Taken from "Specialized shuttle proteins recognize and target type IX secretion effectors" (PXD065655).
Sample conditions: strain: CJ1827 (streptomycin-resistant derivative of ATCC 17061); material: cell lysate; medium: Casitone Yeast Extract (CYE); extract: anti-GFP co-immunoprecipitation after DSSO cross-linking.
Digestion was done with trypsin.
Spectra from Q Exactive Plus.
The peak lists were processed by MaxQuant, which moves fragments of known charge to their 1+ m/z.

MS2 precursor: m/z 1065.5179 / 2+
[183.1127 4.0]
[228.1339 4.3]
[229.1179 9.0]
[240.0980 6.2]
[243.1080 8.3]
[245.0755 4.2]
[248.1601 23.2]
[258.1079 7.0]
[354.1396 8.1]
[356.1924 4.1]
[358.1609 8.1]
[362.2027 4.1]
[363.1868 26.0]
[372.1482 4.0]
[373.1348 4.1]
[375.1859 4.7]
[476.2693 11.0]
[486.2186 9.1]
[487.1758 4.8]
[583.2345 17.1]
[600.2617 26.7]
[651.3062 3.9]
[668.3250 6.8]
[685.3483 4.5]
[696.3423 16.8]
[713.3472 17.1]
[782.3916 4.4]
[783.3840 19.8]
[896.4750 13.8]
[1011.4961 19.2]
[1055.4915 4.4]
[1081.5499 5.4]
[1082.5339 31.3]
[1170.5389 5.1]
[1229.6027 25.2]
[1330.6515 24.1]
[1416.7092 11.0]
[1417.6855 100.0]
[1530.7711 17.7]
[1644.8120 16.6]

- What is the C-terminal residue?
  Lysine [K].

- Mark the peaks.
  {"y2+": 248.1601, "y3+": 363.1868, "y4+": 476.2693, "y7+": 783.3840, "y8+": 896.4750, "y9+": 1011.4961, "y10+": 1082.5339, "y11+": 1229.6027, "y12+": 1330.6515, "y13+": 1417.6855, "y14+": 1530.7711, "y15+": 1644.8120, "b2+": 229.1179, "b3+": 358.1609, "b4+": 486.2186, "b5+": 600.2617, "b6+": 713.3472, "b5-NH3+": 583.2345, "a6+": 685.3483, "int. NI": 228.1339, "int. EQ-H2O": 240.0980, "int. QN": 243.1080, "int. DE": 245.0755, "int. EQ": 258.1079, "int. EQN-H2O": 354.1396, "int. QNI": 356.1924, "int. EQN": 372.1482, "int. DEQ": 373.1348, "int. DEQN": 487.1758}

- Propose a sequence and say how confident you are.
  LDEQNISTFADLSGYIN[Deamidated]TK
Posterior probability: 0.98